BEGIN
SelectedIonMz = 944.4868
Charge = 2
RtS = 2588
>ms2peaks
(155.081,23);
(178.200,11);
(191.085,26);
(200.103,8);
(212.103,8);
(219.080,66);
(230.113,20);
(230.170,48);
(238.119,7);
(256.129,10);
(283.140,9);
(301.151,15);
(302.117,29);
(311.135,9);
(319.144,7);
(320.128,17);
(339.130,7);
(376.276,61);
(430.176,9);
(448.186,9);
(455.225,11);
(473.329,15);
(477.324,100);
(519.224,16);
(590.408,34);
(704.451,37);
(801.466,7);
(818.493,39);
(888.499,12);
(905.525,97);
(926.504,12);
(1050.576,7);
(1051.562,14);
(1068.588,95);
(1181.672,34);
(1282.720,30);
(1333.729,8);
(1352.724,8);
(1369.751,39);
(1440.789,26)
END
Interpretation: M[Oxidation]ATQASTLYSNNITK[TMT6plex] 99%
PTMs: oxidation on M1 and a TMT 6/10/11-plex tag on K15 | Formula: C77[13C]4H135N20[15N]O28S | Theoretical neutral mass: 1886.9611 Da | Precursor error: -1.1 ppm | Intensity explained: 93% | Cleavages seen: 13 of 14 | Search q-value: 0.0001 | Protein: NAD(P) transhydrogenase, mitochondrial (Nnt, Q61941) | Protein's organism: Mus musculus | Precursor neutral mass: 1886.959 Da | Residues the ladder does not order: M1-A2
Annotation:
477.324 y2
905.525 y6
1068.588 y7
219.080 b2
376.276 y1
230.170 whole tag
1369.751 y10
818.493 y5
704.451 y4
1181.672 y8
590.408 y3
1282.720 y9
302.117 b3-H2O
191.085 a2
1440.789 y11
155.081 b2-CH4SO
230.113 internal-TQ
320.128 b3
519.224 b5
301.151 internal-ATQ
1051.562 y7-NH3
888.499 y6-NH3
455.225 b5-CH4SO
256.129 b3-CH4SO
448.186 b4
283.140 internal-ATQ-H2O
430.176 b4-H2O
200.103 internal-QA
1352.724 y10-NH3
212.103 internal-TQ-H2O
801.466 y5-NH3
1050.576 y7-H2O

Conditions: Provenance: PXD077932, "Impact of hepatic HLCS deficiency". Taxonomy: Mus musculus. Experimental condition: run type: fraction series; material: liver; genotype: Hlcs floxed; time: 24 h fasted; tmt mix: eGFP-injected control and iCre-injected Hlcs liver knockout; fraction: 18. Digestion protease: trypsin. MS instrument: Orbitrap Fusion Lumos | fragmentation: HCD.